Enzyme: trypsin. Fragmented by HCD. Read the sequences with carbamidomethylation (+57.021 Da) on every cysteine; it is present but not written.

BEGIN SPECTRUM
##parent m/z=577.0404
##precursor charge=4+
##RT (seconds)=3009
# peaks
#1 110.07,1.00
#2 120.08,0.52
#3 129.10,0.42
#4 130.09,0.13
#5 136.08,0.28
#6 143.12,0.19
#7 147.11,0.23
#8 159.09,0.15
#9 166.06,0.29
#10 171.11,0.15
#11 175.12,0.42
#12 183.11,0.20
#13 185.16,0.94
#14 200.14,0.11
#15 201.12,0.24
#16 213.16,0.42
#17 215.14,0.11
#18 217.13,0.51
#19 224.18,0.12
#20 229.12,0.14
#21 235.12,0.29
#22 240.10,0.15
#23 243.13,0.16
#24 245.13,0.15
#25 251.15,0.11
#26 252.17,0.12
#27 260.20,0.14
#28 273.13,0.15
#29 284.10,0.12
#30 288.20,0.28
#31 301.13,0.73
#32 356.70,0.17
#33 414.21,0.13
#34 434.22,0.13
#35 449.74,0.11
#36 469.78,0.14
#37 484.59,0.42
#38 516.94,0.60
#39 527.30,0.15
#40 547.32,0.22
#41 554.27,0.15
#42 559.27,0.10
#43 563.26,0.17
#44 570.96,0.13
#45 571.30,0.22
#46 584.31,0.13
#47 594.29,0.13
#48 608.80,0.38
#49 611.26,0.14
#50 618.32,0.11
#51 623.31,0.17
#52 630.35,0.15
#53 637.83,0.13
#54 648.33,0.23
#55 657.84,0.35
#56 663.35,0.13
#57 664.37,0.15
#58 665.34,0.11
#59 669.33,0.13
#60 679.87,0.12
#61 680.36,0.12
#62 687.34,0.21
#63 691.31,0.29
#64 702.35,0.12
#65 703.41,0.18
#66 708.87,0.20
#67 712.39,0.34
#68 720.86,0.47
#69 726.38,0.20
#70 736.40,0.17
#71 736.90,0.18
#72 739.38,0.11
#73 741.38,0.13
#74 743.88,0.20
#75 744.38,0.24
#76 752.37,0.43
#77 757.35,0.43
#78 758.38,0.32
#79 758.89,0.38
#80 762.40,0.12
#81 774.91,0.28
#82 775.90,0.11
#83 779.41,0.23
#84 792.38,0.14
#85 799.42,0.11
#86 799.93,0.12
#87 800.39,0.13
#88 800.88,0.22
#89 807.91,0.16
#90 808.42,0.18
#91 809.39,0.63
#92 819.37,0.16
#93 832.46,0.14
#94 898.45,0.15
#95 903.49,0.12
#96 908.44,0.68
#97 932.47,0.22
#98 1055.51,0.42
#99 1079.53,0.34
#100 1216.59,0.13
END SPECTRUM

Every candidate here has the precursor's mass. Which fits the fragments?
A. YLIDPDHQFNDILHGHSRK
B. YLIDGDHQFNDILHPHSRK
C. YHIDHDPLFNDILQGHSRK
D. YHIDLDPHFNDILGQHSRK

D, i.e. YHIDLDPHFNDILGQHSRK.

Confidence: almost certain, 99%
Fragment annotation: 147.11 (y1) | 527.30 (y4) | 712.39 (y6) | 356.70 (y6 2+) | 469.78 (y8 2+) | 584.31 (y10 2+) | 657.84 (y11 2+) | 726.38 (y12 2+) | 484.59 (y12 3+) | 774.91 (y13 2+) | 516.94 (y13 3+) | 301.13 (b2) | 414.21 (b3) | 757.35 (b6) | 129.10 (y1-H2O) | 130.09 (y1-NH3) | 273.13 (a2) | 611.26 (int(PHFND)) | 110.07 (imm(H)) | 120.08 (imm(F)) | 136.08 (imm(Y))